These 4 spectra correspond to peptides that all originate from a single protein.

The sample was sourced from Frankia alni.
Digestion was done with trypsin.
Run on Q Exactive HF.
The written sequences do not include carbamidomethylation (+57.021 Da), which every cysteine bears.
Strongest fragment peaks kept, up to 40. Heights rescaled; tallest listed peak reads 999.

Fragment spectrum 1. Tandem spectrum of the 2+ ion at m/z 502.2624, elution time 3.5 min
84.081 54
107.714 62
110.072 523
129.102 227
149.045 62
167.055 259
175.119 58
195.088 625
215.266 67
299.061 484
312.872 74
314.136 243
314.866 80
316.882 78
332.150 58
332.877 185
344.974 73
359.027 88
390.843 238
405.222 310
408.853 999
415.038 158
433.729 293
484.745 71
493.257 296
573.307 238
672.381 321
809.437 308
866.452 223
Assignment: HGHVQVNGR - 99%
Peak assignments: 110.072 is immonium H | 175.119 is y1 | 195.088 is b2 | 314.136 is b3-H2O | 332.150 is b3 | 405.222 is y7²⁺ | 433.729 is y8²⁺ | 493.257 is precursor-H2O²⁺ | 573.307 is y5 | 672.381 is y6 | 809.437 is y7 | 866.452 is y8

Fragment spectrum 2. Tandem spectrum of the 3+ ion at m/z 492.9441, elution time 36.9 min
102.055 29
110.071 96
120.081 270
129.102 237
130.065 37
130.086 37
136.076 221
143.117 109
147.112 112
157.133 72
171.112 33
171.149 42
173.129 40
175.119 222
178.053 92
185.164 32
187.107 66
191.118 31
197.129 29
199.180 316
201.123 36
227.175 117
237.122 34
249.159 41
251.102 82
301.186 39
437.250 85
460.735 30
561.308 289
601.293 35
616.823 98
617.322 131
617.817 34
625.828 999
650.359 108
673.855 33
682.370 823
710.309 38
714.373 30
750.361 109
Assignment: ILESRLDNVVYR - 99%
Peak assignments: 102.055 is immonium E | 136.076 is immonium Y | 175.119 is y1 | 199.180 is a2 | 227.175 is b2 | 437.250 is y3 | 561.308 is y9²⁺ | 616.823 is y10-H2O²⁺ | 617.322 is y10-H2O²⁺ iso1 | 625.828 is y10²⁺ | 650.359 is y5 | 673.855 is y11-NH3²⁺ | 682.370 is y11²⁺

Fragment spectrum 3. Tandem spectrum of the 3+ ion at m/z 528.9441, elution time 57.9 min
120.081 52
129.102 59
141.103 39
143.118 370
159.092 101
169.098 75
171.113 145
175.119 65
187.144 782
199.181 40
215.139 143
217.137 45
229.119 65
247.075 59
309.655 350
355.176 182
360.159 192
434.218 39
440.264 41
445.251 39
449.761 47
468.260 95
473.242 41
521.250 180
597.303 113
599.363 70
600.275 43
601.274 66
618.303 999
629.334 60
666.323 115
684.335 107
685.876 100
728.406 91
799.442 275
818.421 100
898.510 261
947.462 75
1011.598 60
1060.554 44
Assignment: AVPAWLESIPSQMR - 99%
Peak assignments: 141.103 is int PA-CO | 143.118 is a2 | 159.092 is immonium W | 169.098 is int PA | 171.113 is b2 | 175.119 is y1 | 309.655 is y5²⁺ | 355.176 is int PAW | 434.218 is y3 | 468.260 is int PAWL | 521.250 is y4 | 597.303 is int PAWLE | 601.274 is y5-NH3 | 618.303 is y5 | 684.335 is int PAWLES | 818.421 is y7 | 947.462 is y8 | 1060.554 is y9

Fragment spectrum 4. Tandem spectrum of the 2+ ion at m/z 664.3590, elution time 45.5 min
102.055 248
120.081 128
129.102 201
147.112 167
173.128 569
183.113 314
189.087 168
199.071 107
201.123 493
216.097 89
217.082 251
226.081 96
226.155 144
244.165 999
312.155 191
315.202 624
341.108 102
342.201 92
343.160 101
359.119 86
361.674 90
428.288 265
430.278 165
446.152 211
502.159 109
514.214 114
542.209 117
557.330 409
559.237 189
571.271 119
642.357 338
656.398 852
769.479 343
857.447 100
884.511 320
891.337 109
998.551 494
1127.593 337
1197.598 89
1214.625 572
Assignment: ISENDIVEIAPK - 99%
Peak assignments: 102.055 is immonium E | 129.102 is y1-H2O | 147.112 is y1 | 173.128 is a2 | 183.113 is b2-H2O | 189.087 is int SE-CO | 199.071 is int SE-H2O | 201.123 is b2 | 217.082 is int SE | 226.155 is y2-H2O | 244.165 is y2 | 312.155 is b3-H2O | 315.202 is y3 | 341.108 is int END-H2O | 342.201 is int IVE | 343.160 is int NDI | 359.119 is int END | 428.288 is y4 | 446.152 is int SEND | 542.209 is b5-NH3 | 557.330 is y5 | 559.237 is b5 | 656.398 is y6 | 769.479 is y7 | 884.511 is y8 | 998.551 is y9 | 1127.593 is y10 | 1197.598 is y11-NH3 | 1214.625 is y11
Another precursor seems to contribute: EGGM(ox)EIEEVAATNPDALAR [z=3] - 430.278 is y4 | 642.357 is y6 | 857.447 is y8 | 891.337 is b8

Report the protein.
Small ribosomal subunit protein uS4 (rpsD, Q0RRP4).

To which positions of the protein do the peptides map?
ILESRLDNVVYR (95-106), HGHVQVNGR (122-130), ISENDIVEIAPK (139-150), AVPAWLESIPSQMR (169-182).

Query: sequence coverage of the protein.
22% coverage, from 47 of 209 residues.